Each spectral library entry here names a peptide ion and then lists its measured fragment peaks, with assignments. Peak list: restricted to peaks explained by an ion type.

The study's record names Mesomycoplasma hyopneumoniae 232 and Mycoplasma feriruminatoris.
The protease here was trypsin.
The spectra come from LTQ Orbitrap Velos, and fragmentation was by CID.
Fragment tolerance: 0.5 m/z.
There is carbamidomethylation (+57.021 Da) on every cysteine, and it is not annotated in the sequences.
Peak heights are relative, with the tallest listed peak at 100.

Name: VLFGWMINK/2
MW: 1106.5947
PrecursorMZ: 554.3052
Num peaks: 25
185.13 14 a2
213.11 18 b2
261.12 4 y2
360.27 4 b3
374.23 4 y3
417.25 2 b4
448.33 31 y7^2
488.32 2 y4-17
505.14 16 y8^2 or y4
575.35 2 a5
603.33 5 b5
604.43 1 b5 iso1
691.39 14 y5
692.43 4 y5 iso1
734.39 5 b6
735.50 1 b6 iso1
748.41 31 y6
749.39 11 y6 iso1
847.51 6 b7
848.50 3 b7 iso1
895.47 100 y7
896.48 44 y7 iso1
961.61 2 b8
1008.60 3 y8
1009.61 2 y8 iso1
Confidence: very strong

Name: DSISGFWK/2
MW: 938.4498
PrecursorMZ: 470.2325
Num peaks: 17
175.03 4 a2
203.08 8 b2
298.13 22 b3-18
316.16 5 b3
333.25 5 y2
369.33 10 y6^2
385.24 6 b4-18
403.22 10 b4
442.22 5 b5-18
480.34 3 y3
537.34 31 y4
538.37 5 y4 iso1
589.37 3 b6-18
624.40 100 y5
625.38 15 y5 iso1
737.47 29 y6
738.47 5 y6 iso1
Confidence: very strong

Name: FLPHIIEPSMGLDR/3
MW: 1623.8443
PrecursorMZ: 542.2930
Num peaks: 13
233.12 2 a2
388.21 12 y7^2
460.25 8 y4
583.50 2 b10^2
590.38 2 b5-18
591.35 4 y5
634.55 100 y11^2
674.00 8 y12-18^2
678.32 2 y6
683.02 19 y12^2
775.46 5 y7
850.51 8 b7
851.57 2 b7 iso1
Confidence: strong

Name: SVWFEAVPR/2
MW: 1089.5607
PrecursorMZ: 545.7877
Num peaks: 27
175.11 2 y1
187.06 4 b2
272.18 24 y2
371.30 16 y3
372.23 2 y3 iso1
373.18 9 b3
442.31 16 y4
452.86 100 y7^2
492.35 4 a4
520.16 4 b4
571.37 32 y5
572.41 5 y5 iso1
631.34 5 b5-18
649.36 6 b5
650.40 2 b5 iso1
702.35 9 b6-18
703.25 2 b6-18 iso1
718.46 27 y6
719.42 8 y6 iso1
720.38 8 b6
721.35 2 b6 iso1
801.40 12 b7-18
802.55 3 b7-18 iso1
819.45 15 b7
820.47 4 b7 iso1
904.53 26 y7
905.58 9 y7 iso1
Confidence: very strong

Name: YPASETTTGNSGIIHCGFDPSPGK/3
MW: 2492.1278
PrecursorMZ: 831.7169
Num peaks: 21
301.15 12 y3
467.30 7 y5-18
485.23 41 y5
486.19 10 y5 iso1
730.37 4 y7-17
765.62 6 b15^2
777.67 14 y23^3
804.43 5 y8
947.57 3 b18^2
964.44 6 y9
996.22 13 b19-18^2
1005.18 100 b19^2
1081.71 17 y21^2
1088.09 3 b21-18^2
1097.12 3 b21^2
1101.53 7 y10
1102.51 6 y10 iso1
1117.30 21 y22^2
1166.53 4 b12
1214.64 4 y11
1392.59 5 b14
Confidence: very strong

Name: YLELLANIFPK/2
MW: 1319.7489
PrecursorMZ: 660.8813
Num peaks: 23
244.22 13 y2
249.21 17 a2
277.15 20 b2
391.31 39 y3
406.29 22 b3
519.36 24 b4
604.40 19 a5
618.51 49 y5
632.38 32 b5
689.56 100 y6
690.47 28 y6 iso1
703.49 18 b6
802.52 65 y7
803.54 33 y7 iso1
913.65 12 b8-17
915.64 41 y8
916.62 18 y8 iso1
930.59 21 b8
1044.78 47 y9
1045.62 27 y9 iso1
1059.67 13 b9-18
1077.65 17 b9
1078.70 12 b9 iso1
Confidence: very strong